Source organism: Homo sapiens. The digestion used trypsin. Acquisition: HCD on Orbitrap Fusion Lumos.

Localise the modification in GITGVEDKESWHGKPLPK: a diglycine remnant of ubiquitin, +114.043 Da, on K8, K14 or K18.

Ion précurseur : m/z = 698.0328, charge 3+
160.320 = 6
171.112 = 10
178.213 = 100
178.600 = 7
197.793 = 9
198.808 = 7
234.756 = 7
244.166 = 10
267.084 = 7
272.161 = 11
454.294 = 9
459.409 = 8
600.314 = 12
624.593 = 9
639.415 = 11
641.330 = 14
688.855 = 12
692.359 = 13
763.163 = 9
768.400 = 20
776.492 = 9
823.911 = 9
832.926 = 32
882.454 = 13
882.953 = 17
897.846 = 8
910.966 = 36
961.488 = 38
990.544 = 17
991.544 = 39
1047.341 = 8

The modification must be on K8, not on K14, to fit y6 at 639.415 and y7 at 776.492. Take y4 at 454.294, y6 at 639.415 and y7 at 776.492: this evidence fits K8 and not K18. Site = K8; peptide = GITGVEDK(gg)ESWHGKPLPK.

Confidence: probable, 95%
Competing matches: GITGVEDKESWHGK(gg)PLPK [unlikely, 5%]
Fragment matches (first sequence): 171.112 (b2), 244.166 (y2), 272.161 (b3), 454.294 (y4), 639.415 (y6), 641.330 (y16³⁺), 692.359 (prec-NH3³⁺), 768.400 (y12²⁺), 776.492 (y7), 823.911 (y13-H2O²⁺), 832.926 (y13²⁺), 882.454 (y14²⁺), 882.953 (y14²⁺ 13C), 910.966 (y15²⁺), 961.488 (y16²⁺)